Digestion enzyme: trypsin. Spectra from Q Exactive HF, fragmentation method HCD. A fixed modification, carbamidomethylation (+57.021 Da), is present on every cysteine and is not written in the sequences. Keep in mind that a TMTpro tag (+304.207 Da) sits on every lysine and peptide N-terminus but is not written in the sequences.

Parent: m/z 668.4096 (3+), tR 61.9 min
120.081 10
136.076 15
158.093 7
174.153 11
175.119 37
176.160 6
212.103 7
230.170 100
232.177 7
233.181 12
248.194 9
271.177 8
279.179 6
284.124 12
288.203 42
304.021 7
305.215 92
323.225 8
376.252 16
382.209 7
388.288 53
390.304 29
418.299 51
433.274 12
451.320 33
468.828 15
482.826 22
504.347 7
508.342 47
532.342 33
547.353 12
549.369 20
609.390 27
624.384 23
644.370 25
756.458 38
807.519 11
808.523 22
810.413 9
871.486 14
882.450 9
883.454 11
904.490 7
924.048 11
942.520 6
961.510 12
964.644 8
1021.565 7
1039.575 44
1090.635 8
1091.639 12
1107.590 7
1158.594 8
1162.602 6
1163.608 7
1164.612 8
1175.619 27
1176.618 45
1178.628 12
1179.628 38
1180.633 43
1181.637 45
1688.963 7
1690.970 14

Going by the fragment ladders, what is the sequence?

The precursor sits at m/z 668.4096 with charge 3+, so the neutral mass is 2002.207 Da.

Beginning at water plus a proton (19.018), read the y ions from the C-terminus:
y1 451.320: +432.302 = K(+304.21)
y2 508.342: +57.022 = G
y3 609.390: +101.048 = T
y4 756.458: +147.068 = F
y5 871.486: +115.028 = D
y6 942.520: +71.034 = A
y7 1039.575: +97.055 = P
Remainder from the last y ion to MH+: 963.64 = a gap of unknown composition

b ladder, read from the N-terminal end, beginning with a proton (1.007):
b1 418.299: +417.292 = L/I with the terminal +304.21
b2 532.342: +114.043 = N
b3 964.644: +432.302 = K(+304.21)

The sequence assigned to this spectrum is LNKPADFTGK, and its computed mass is 2002.203 Da. The mass differences alone cannot distinguish L from I.

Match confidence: 99%
Marked peaks:
mz,ion
305.22,intact tag
418.30,b1
508.34,y2
1039.58,y7
756.46,y4
532.34,b2
451.32,y1
390.30,a1
609.39,y3
624.38,b6(2+)
482.83,b3(2+)
871.49,y5
284.12,int PAD
120.08,imm. F
964.64,b3
1021.57,y7-18
504.35,a2
942.52,y6